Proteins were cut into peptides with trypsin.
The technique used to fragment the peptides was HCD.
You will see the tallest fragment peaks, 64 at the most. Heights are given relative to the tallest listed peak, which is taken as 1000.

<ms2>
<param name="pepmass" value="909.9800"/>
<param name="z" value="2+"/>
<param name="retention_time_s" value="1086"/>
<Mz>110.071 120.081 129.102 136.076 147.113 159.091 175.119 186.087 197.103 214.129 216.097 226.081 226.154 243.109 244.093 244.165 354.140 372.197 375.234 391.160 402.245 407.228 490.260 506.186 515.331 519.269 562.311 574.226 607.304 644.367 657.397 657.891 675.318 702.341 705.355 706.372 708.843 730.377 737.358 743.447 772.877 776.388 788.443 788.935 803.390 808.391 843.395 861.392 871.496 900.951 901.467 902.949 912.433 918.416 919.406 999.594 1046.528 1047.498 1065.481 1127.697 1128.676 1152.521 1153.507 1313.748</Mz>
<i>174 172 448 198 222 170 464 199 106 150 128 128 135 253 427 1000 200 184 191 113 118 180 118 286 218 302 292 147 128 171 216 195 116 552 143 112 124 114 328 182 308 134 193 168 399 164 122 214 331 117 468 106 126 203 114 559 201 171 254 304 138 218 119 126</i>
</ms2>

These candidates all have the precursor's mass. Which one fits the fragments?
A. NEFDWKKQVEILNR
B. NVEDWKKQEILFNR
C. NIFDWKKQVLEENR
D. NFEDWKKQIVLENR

Choose A, NEFDWKKQVEILNR.

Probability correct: 0.99
Labelled peaks: imm(F) 120.081 | imm(W) 159.091 | y1 175.119 | a2 216.097 | b2-H2O 226.081 | b2 244.093 | b3 391.160 | y3 402.245 | b4 506.186 | y4 515.331 | y5 644.367 | y10^2 657.397 | y6 743.447 | y12^2 788.443 | y7 871.496 | prec-NH3^2 901.467 | y8 999.594 | y9 1127.697 | y10 1313.748